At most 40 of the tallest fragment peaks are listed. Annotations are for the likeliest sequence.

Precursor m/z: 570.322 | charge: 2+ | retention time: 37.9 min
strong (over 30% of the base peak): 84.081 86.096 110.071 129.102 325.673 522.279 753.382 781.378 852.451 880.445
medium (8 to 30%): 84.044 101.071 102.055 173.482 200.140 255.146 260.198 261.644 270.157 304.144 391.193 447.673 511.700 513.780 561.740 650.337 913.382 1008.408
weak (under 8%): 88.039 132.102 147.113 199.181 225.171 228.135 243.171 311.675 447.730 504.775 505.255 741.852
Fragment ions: 84.044 (imm Q-NH3), 84.081 (imm K-NH3), 86.096 (imm L/I), 88.039 (imm D), 101.071 (imm Q), 110.071 (imm H), 132.102 (y1), 243.171 (y2-NH3), 260.198 (y2), 261.644 (b4++), 325.673 (b5++), 391.193 (b6++), 504.775 (b8++), 505.255 (b4-NH3), 522.279 (b4), 650.337 (b5), 753.382 (a6), 781.378 (b6), 852.451 (a7), 880.445 (b7)
Possible peptides:
1. RLHDQMVKI	98%
Elemental formula: C49H86N16O13S
Theoretical neutral mass: 1138.6281 Da
Measured neutral mass: 1138.629 Da
Residues whose order the peaks leave open: R1-D4

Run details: The biological source of the sample is Homo sapiens. The sample: run type: fraction series; strain: SK-N-MC expressing HLA-A*02:01; material: cells; health: Ewing sarcoma; treatment: interferon gamma; dose: 100 IU/mL; time: 24 h; extract: HLA class I peptides (bb7.2 immunoprecipitation); fraction: 7. Which protease was used? None; the peptides were measured undigested. The fragmentation method was HCD, and the measurements were made on Orbitrap Fusion.